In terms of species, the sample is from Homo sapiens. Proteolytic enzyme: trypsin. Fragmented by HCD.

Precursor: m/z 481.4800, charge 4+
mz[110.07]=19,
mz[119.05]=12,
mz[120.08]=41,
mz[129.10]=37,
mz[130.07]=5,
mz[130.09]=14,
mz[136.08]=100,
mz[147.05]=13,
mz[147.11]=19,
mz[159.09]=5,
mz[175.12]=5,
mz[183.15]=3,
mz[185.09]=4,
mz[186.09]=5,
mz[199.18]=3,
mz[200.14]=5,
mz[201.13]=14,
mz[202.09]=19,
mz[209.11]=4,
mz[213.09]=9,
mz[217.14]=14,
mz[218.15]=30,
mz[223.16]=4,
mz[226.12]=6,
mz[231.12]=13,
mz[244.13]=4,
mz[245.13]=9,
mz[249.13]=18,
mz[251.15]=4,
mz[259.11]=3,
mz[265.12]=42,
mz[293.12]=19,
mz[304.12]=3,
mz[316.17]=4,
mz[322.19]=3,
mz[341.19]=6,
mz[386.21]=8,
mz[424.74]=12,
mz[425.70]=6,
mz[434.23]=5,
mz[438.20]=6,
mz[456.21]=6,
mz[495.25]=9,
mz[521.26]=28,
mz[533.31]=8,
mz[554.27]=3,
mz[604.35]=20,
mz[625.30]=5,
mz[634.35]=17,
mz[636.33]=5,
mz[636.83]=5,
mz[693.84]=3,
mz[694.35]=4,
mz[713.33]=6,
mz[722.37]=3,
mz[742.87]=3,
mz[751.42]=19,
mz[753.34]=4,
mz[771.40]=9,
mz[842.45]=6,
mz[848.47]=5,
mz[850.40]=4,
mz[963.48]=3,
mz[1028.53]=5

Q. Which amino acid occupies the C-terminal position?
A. Lysine, symbol K.

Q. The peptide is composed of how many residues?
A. Peptide length = 16 residues.

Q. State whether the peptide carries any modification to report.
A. No.

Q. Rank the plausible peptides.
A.
1. YEFPDKDWAHISSEAK - 99%

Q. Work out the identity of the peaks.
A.
immonium Y	136.08
a(2)	265.12
immonium F	120.08
y(1)-H2O	129.10
y(2)	218.15
y(5)	521.26
immonium H	110.07
b(2)	293.12
y(1)	147.11
y(6)	634.35
y(1)-NH3	130.09
internal FP-CO	217.14
y(2)-NH3	201.13
internal PD	213.09
y(7)	771.40
internal FP	245.13
y(13)^3	495.25
y(7)^2	386.21
internal PDK	341.19
internal PDKDWA	713.33
internal PDKD	456.21
y(8)	842.45
y(4)	434.23
y(2)-H2O	200.14
y(11)^2 13C	636.83
immonium W	159.09
y(11)^2	636.33
y(9)	1028.53
internal PD-CO	185.09
internal HI	251.15
y(12)^2 13C	694.35
internal DK	244.13
y(4)-NH3^2	209.11
internal HI-CO	223.16
y(12)^2	693.84
internal SSE	304.12
internal AHI	322.19

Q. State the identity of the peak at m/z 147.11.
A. The ion at m/z 147.11 is y(1), corresponding to the last residue (K), charge 1+.

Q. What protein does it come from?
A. MAP kinase-interacting serine/threonine-protein kinase 1 (MKNK1, Q9BUB5), residues 333 to 348.